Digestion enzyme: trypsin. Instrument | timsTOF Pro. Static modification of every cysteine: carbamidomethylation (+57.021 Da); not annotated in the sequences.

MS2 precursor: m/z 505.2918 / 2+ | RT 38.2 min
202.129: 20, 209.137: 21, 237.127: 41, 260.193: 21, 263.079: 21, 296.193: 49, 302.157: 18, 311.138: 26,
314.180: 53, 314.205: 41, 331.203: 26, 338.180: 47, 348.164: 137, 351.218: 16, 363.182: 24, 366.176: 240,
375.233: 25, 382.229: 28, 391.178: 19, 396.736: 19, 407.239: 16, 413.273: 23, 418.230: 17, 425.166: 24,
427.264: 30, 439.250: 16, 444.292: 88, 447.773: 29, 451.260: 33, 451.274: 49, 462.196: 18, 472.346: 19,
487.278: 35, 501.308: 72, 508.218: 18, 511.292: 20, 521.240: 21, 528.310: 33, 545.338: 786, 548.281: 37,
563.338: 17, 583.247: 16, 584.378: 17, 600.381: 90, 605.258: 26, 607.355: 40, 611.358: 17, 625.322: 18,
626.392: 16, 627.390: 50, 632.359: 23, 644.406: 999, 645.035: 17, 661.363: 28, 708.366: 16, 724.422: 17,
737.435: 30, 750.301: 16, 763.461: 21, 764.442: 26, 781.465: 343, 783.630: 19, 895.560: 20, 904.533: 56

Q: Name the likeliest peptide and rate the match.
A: DLHVTLVGR
Match probability: 99%

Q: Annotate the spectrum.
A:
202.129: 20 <none>, 209.137: 21 <none>, 237.127: 41 <none>, 260.193: 21 <none>, 263.079: 21 <none>, 296.193: 49 <VTL-H2O internal>, 302.157: 18 <none>, 311.138: 26 <none>,
314.180: 53 <y3-NH3>, 314.205: 41 <VTL internal>, 331.203: 26 <y3>, 338.180: 47 <a3>, 348.164: 137 <b3-H2O>, 351.218: 16 <none>, 363.182: 24 <none>, 366.176: 240 <b3>,
375.233: 25 <none>, 382.229: 28 <y7-H2O^2>, 391.178: 19 <none>, 396.736: 19 <none>, 407.239: 16 <none>, 413.273: 23 <VTLV internal>, 418.230: 17 <b8^2>, 425.166: 24 <none>,
427.264: 30 <y4-NH3>, 439.250: 16 <none>, 444.292: 88 <y4>, 447.773: 29 <y8^2>, 451.260: 33 <LHVT internal>, 451.274: 49 <none>, 462.196: 18 <none>, 472.346: 19 <none>,
487.278: 35 <none>, 501.308: 72 <none>, 508.218: 18 <none>, 511.292: 20 <none>, 521.240: 21 <none>, 528.310: 33 <y5-NH3>, 545.338: 786 <y5>, 548.281: 37 <b5-H2O>,
563.338: 17 <none>, 583.247: 16 <none>, 584.378: 17 <none>, 600.381: 90 <none>, 605.258: 26 <none>, 607.355: 40 <none>, 611.358: 17 <none>, 625.322: 18 <none>,
626.392: 16 <y6-H2O>, 627.390: 50 <y6-NH3>, 632.359: 23 <none>, 644.406: 999 <y6>, 645.035: 17 <none>, 661.363: 28 <b6-H2O>, 708.366: 16 <none>, 724.422: 17 <none>,
737.435: 30 <none>, 750.301: 16 <none>, 763.461: 21 <y7-H2O>, 764.442: 26 <y7-NH3>, 781.465: 343 <y7>, 783.630: 19 <none>, 895.560: 20 <none>, 904.533: 56 <none>

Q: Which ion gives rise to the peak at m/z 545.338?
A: The peak at m/z 545.338 is y5: the last 5 residues (TLVGR), charge 1+.

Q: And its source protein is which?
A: LOW QUALITY PROTEIN: vitamin K-dependent protein Z-like (LOC109064624, A0A9Q9XTH6, Cyprinus carpio), residues 202 to 210.

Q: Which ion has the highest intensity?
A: m/z 644.406 is y6: the last 6 residues (VTLVGR), charge 1+.